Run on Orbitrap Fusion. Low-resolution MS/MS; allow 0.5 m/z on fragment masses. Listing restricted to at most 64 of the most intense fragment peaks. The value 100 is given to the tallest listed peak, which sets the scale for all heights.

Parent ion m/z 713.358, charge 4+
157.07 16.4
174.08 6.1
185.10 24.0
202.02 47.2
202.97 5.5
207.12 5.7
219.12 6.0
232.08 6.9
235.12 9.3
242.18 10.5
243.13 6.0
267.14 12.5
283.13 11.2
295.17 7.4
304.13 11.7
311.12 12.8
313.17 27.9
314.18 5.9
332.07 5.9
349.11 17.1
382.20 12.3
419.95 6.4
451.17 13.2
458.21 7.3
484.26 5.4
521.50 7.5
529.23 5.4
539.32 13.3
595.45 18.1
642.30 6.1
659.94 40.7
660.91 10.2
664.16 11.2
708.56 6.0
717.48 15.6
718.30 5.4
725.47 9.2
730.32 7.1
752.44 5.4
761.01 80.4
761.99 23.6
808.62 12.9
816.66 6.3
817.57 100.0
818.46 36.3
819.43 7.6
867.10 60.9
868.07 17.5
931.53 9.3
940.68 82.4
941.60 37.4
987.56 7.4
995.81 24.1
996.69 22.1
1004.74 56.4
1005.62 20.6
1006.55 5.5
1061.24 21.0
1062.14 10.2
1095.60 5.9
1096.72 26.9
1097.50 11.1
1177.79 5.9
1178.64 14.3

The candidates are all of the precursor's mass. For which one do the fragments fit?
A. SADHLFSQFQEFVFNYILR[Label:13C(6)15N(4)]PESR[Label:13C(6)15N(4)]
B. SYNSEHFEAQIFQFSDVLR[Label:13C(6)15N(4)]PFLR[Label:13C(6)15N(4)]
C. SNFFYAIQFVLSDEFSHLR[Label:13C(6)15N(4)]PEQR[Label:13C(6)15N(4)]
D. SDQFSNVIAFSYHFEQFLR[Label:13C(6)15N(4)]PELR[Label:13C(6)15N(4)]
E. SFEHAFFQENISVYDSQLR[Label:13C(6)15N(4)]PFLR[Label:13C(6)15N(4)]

The answer is C, SNFFYAIQFVLSDEFSHLR[Label:13C(6)15N(4)]PEQR[Label:13C(6)15N(4)]. Totals of matched b and y ions: 3 for A, 4 for B, 20 for C, 3 for D and 3 for E.

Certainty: high
Fragment ions: 157.07 [y2(2+)], 174.08 [a2], 185.10 [y1], 202.02 [b2], 295.17 [y2-H2O], 313.17 [y2], 332.07 [b3-NH3], 349.11 [b3], 539.32 [y4], 595.45 [y9(2+)], 642.30 [b5-NH3], 659.94 [y10(2+)], 717.48 [y11(2+)], 730.32 [b6], 761.01 [y12(2+)], 808.62 [y13-H2O(2+)], 817.57 [y13(2+)], 818.46 [y6], 819.43 [y6 isotope], 867.10 [y14(2+)], 931.53 [y15-H2O(2+)], 940.68 [y15(2+)], 1004.74 [y16(2+)], 1061.24 [y17(2+)], 1096.72 [y18(2+)]